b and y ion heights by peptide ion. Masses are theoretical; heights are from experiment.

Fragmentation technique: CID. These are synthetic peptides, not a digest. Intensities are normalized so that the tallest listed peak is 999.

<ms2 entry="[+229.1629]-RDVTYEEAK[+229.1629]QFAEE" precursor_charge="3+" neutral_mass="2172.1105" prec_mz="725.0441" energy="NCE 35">
<ions>
<p mass="251.153" h="156" ann="b2(2+)"/>
<p mass="348.140" h="62" ann="y3"/>
<p mass="432.742" h="125" ann="b5(2+)"/>
<p mass="495.209" h="31" ann="y4"/>
<p mass="497.264" h="437" ann="b6(2+)"/>
<p mass="501.298" h="62" ann="b2"/>
<p mass="561.785" h="655" ann="b7(2+)"/>
<p mass="597.304" h="250" ann="b8(2+)"/>
<p mass="600.367" h="531" ann="b3"/>
<p mass="623.267" h="156" ann="y5"/>
<p mass="775.933" h="999" ann="b9(2+)"/>
<p mass="836.917" h="31" ann="y12(2+)"/>
<p mass="839.962" h="968" ann="b10(2+)"/>
<p mass="864.478" h="31" ann="b5"/>
<p mass="913.496" h="749" ann="b11(2+)"/>
<p mass="949.015" h="718" ann="b12(2+)"/>
<p mass="980.525" h="156" ann="y6"/>
<p mass="993.520" h="62" ann="b6"/>
<p mass="1013.536" h="312" ann="b13(2+)"/>
<p mass="1051.562" h="187" ann="y7"/>
<p mass="1122.563" h="62" ann="b7"/>
<p mass="1180.605" h="94" ann="y8"/>
<p mass="1193.600" h="31" ann="b8"/>
<p mass="1672.827" h="31" ann="y12"/>
</ions>
</ms2>

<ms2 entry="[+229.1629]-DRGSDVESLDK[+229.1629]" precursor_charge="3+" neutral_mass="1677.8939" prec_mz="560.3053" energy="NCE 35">
<ions>
<p mass="251.153" h="10" ann="b2(2+)"/>
<p mass="323.180" h="20" ann="b4(2+)"/>
<p mass="345.197" h="150" ann="b1"/>
<p mass="376.276" h="310" ann="y1"/>
<p mass="380.693" h="999" ann="b5(2+)"/>
<p mass="430.227" h="60" ann="b6(2+)"/>
<p mass="491.303" h="300" ann="y2"/>
<p mass="494.749" h="350" ann="b7(2+)"/>
<p mass="501.298" h="10" ann="b2"/>
<p mass="517.782" h="10" ann="y7(2+)"/>
<p mass="538.265" h="180" ann="b8(2+)"/>
<p mass="594.807" h="100" ann="b9(2+)"/>
<p mass="604.387" h="100" ann="y3"/>
<p mass="645.352" h="10" ann="b4"/>
<p mass="652.320" h="380" ann="b10(2+)"/>
<p mass="667.859" h="70" ann="y10(2+)"/>
<p mass="691.419" h="240" ann="y4"/>
<p mass="760.379" h="80" ann="b5"/>
<p mass="820.461" h="50" ann="y5"/>
<p mass="859.447" h="20" ann="b6"/>
<p mass="919.530" h="330" ann="y6"/>
<p mass="988.490" h="40" ann="b7"/>
<p mass="1075.522" h="10" ann="b8"/>
<p mass="1303.633" h="10" ann="b10"/>
</ions>
</ms2>

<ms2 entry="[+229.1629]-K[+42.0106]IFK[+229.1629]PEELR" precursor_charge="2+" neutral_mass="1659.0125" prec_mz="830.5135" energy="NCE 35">
<ions>
<p mass="288.203" h="559" ann="y2"/>
<p mass="400.276" h="909" ann="b1"/>
<p mass="417.246" h="240" ann="y3"/>
<p mass="500.803" h="70" ann="y6(2+)"/>
<p mass="509.347" h="230" ann="b4(2+)"/>
<p mass="513.360" h="509" ann="b2"/>
<p mass="546.288" h="120" ann="y4"/>
<p mass="557.873" h="20" ann="b5(2+)"/>
<p mass="574.337" h="130" ann="y7(2+)"/>
<p mass="622.394" h="290" ann="b6(2+)"/>
<p mass="630.879" h="270" ann="y8(2+)"/>
<p mass="643.341" h="969" ann="y5"/>
<p mass="660.428" h="320" ann="b3"/>
<p mass="686.916" h="569" ann="b7(2+)"/>
<p mass="743.458" h="619" ann="b8(2+)"/>
<p mass="1000.599" h="390" ann="y6"/>
<p mass="1017.686" h="999" ann="b4"/>
<p mass="1114.739" h="50" ann="b5"/>
<p mass="1147.667" h="779" ann="y7"/>
<p mass="1243.781" h="420" ann="b6"/>
<p mass="1260.751" h="879" ann="y8"/>
<p mass="1372.824" h="799" ann="b7"/>
<p mass="1485.908" h="340" ann="b8"/>
</ions>
</ms2>

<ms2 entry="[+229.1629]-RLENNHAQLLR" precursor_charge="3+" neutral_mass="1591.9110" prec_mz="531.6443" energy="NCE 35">
<ions>
<p mass="175.119" h="368" ann="y1"/>
<p mass="193.639" h="23" ann="b1(2+)"/>
<p mass="201.147" h="23" ann="y3(2+)"/>
<p mass="250.181" h="23" ann="b2(2+)"/>
<p mass="265.176" h="34" ann="y4(2+)"/>
<p mass="288.203" h="80" ann="y2"/>
<p mass="300.695" h="149" ann="y5(2+)"/>
<p mass="314.703" h="218" ann="b3(2+)"/>
<p mass="369.224" h="253" ann="y6(2+)"/>
<p mass="371.724" h="126" ann="b4(2+)"/>
<p mass="386.271" h="57" ann="b1"/>
<p mass="401.287" h="161" ann="y3"/>
<p mass="426.246" h="138" ann="y7(2+)"/>
<p mass="428.746" h="413" ann="b5(2+)"/>
<p mass="483.267" h="551" ann="y8(2+)"/>
<p mass="497.275" h="930" ann="b6(2+)"/>
<p mass="596.823" h="987" ann="b8(2+)"/>
<p mass="600.383" h="655" ann="y5"/>
<p mass="604.331" h="34" ann="y10(2+)"/>
<p mass="628.398" h="92" ann="b3"/>
<p mass="653.365" h="999" ann="b9(2+)"/>
<p mass="709.907" h="402" ann="b10(2+)"/>
<p mass="737.442" h="195" ann="y6"/>
<p mass="742.441" h="92" ann="b4"/>
<p mass="851.485" h="69" ann="y7"/>
<p mass="856.484" h="92" ann="b5"/>
<p mass="965.528" h="80" ann="y8"/>
<p mass="1207.654" h="11" ann="y10"/>
</ions>
</ms2>

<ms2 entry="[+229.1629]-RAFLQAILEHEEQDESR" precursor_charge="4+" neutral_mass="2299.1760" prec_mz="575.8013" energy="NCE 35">
<ions>
<p mass="262.151" h="205" ann="y2"/>
<p mass="391.194" h="128" ann="y3"/>
<p mass="423.263" h="51" ann="b5(2+)"/>
<p mass="458.782" h="128" ann="b6(2+)"/>
<p mass="470.280" h="615" ann="b10(3+)"/>
<p mass="506.221" h="128" ann="y4"/>
<p mass="513.294" h="666" ann="b11(3+)"/>
<p mass="515.324" h="512" ann="b7(2+)"/>
<p mass="556.309" h="435" ann="b12(3+)"/>
<p mass="598.995" h="179" ann="b13(3+)"/>
<p mass="604.377" h="26" ann="b3"/>
<p mass="634.279" h="154" ann="y5"/>
<p mass="636.279" h="999" ann="y10(2+)"/>
<p mass="637.337" h="768" ann="b14(3+)"/>
<p mass="638.978" h="51" ann="y16(3+)"/>
<p mass="680.351" h="487" ann="b15(3+)"/>
<p mass="692.821" h="51" ann="y11(2+)"/>
<p mass="704.917" h="230" ann="b10(2+)"/>
<p mass="709.362" h="51" ann="b16(3+)"/>
<p mass="728.339" h="51" ann="y12(2+)"/>
<p mass="763.322" h="282" ann="y6"/>
<p mass="769.438" h="51" ann="b11(2+)"/>
<p mass="833.959" h="51" ann="b12(2+)"/>
<p mass="892.364" h="179" ann="y7"/>
<p mass="1029.641" h="51" ann="b7"/>
<p mass="1271.767" h="26" ann="b9"/>
</ions>
</ms2>

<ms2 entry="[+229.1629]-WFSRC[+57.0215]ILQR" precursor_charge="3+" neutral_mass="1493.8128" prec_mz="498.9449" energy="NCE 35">
<ions>
<p mass="175.119" h="178" ann="y1"/>
<p mass="208.634" h="22" ann="y3(2+)"/>
<p mass="265.176" h="22" ann="y4(2+)"/>
<p mass="303.178" h="78" ann="y2"/>
<p mass="345.192" h="33" ann="y5(2+)"/>
<p mass="403.729" h="500" ann="b4(2+)"/>
<p mass="416.262" h="477" ann="y3"/>
<p mass="423.242" h="111" ann="y6(2+)"/>
<p mass="466.758" h="78" ann="y7(2+)"/>
<p mass="483.745" h="500" ann="b5(2+)"/>
<p mass="529.346" h="266" ann="y4"/>
<p mass="540.293" h="522" ann="y8(2+)"/>
<p mass="563.318" h="211" ann="b2"/>
<p mass="596.829" h="666" ann="b7(2+)"/>
<p mass="650.350" h="111" ann="b3"/>
<p mass="660.858" h="999" ann="b8(2+)"/>
<p mass="689.376" h="377" ann="y5"/>
<p mass="806.451" h="22" ann="b4"/>
<p mass="1079.578" h="11" ann="y8"/>
<p mass="1192.650" h="33" ann="b7"/>
</ions>
</ms2>

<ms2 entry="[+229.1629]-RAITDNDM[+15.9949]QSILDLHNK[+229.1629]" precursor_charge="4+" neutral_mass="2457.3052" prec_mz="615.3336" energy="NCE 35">
<ions>
<p mass="314.192" h="224" ann="y3(2+)"/>
<p mass="370.734" h="326" ann="y4(2+)"/>
<p mass="376.276" h="143" ann="y1"/>
<p mass="393.737" h="306" ann="b5(2+)"/>
<p mass="428.248" h="20" ann="y5(2+)"/>
<p mass="484.790" h="41" ann="y6(2+)"/>
<p mass="490.319" h="550" ann="y2"/>
<p mass="508.272" h="245" ann="b7(2+)"/>
<p mass="541.332" h="20" ann="y7(2+)"/>
<p mass="558.289" h="20" ann="y12(3+)"/>
<p mass="570.393" h="41" ann="b3"/>
<p mass="581.790" h="41" ann="b8(2+)"/>
<p mass="584.848" h="61" ann="y8(2+)"/>
<p mass="596.631" h="41" ann="y13(3+)"/>
<p mass="627.378" h="143" ann="y3"/>
<p mass="645.819" h="41" ann="b9(2+)"/>
<p mass="648.877" h="20" ann="y9(2+)"/>
<p mass="657.005" h="143" ann="b15(3+)"/>
<p mass="671.440" h="20" ann="b4"/>
<p mass="689.335" h="122" ann="b10(2+)"/>
<p mass="695.020" h="143" ann="b16(3+)"/>
<p mass="722.395" h="102" ann="y10(2+)"/>
<p mass="740.462" h="41" ann="y4"/>
<p mass="745.877" h="102" ann="b11(2+)"/>
<p mass="786.467" h="61" ann="b5"/>
<p mass="802.419" h="61" ann="b12(2+)"/>
<p mass="836.930" h="204" ann="y12(2+)"/>
<p mass="855.489" h="41" ann="y5"/>
<p mass="859.933" h="999" ann="b13(2+)"/>
<p mass="916.475" h="224" ann="b14(2+)"/>
<p mass="968.573" h="20" ann="y6"/>
<p mass="1015.537" h="20" ann="b7"/>
</ions>
</ms2>

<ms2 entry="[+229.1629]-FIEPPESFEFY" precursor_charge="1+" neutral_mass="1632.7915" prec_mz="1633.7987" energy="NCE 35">
<ions>
<p mass="490.323" h="40" ann="b2"/>
<p mass="619.365" h="320" ann="b3"/>
<p mass="716.418" h="40" ann="b4"/>
<p mass="918.388" h="20" ann="y7"/>
<p mass="942.513" h="150" ann="b6"/>
<p mass="1015.441" h="999" ann="y8"/>
<p mass="1029.545" h="110" ann="b7"/>
<p mass="1144.483" h="30" ann="y9"/>
<p mass="1176.614" h="110" ann="b8"/>
<p mass="1305.656" h="370" ann="b9"/>
<p mass="1452.725" h="440" ann="b10"/>
</ions>
</ms2>

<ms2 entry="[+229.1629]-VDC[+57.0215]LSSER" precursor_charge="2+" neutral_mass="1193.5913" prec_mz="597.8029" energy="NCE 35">
<ions>
<p mass="175.119" h="110" ann="y1"/>
<p mass="304.162" h="40" ann="y2"/>
<p mass="329.239" h="140" ann="b1"/>
<p mass="376.174" h="30" ann="y6(2+)"/>
<p mass="391.194" h="40" ann="y3"/>
<p mass="433.687" h="30" ann="y7(2+)"/>
<p mass="444.266" h="989" ann="b2"/>
<p mass="478.226" h="80" ann="y4"/>
<p mass="591.310" h="60" ann="y5"/>
<p mass="604.296" h="170" ann="b3"/>
<p mass="717.380" h="270" ann="b4"/>
<p mass="751.340" h="999" ann="y6"/>
<p mass="804.412" h="280" ann="b5"/>
<p mass="866.367" h="380" ann="y7"/>
<p mass="891.444" h="160" ann="b6"/>
<p mass="1020.487" h="490" ann="b7"/>
</ions>
</ms2>

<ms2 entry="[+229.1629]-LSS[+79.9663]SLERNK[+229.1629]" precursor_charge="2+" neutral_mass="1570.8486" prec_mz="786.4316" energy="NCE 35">
<ions>
<p mass="343.254" h="250" ann="b1"/>
<p mass="376.276" h="460" ann="y1"/>
<p mass="430.286" h="150" ann="b2"/>
<p mass="444.777" h="100" ann="y5(2+)"/>
<p mass="488.293" h="100" ann="y6(2+)"/>
<p mass="490.319" h="420" ann="y2"/>
<p mass="571.792" h="110" ann="y7(2+)"/>
<p mass="597.285" h="100" ann="b3"/>
<p mass="598.797" h="200" ann="b8(2+)"/>
<p mass="615.308" h="80" ann="y8(2+)"/>
<p mass="646.420" h="999" ann="y3"/>
<p mass="684.317" h="20" ann="b4"/>
<p mass="775.462" h="260" ann="y4"/>
<p mass="797.401" h="30" ann="b5"/>
<p mass="888.546" h="210" ann="y5"/>
<p mass="926.443" h="539" ann="b6"/>
<p mass="975.578" h="929" ann="y6"/>
<p mass="1082.544" h="190" ann="b7"/>
<p mass="1142.577" h="60" ann="y7"/>
<p mass="1196.587" h="180" ann="b8"/>
<p mass="1229.609" h="90" ann="y8"/>
</ions>
</ms2>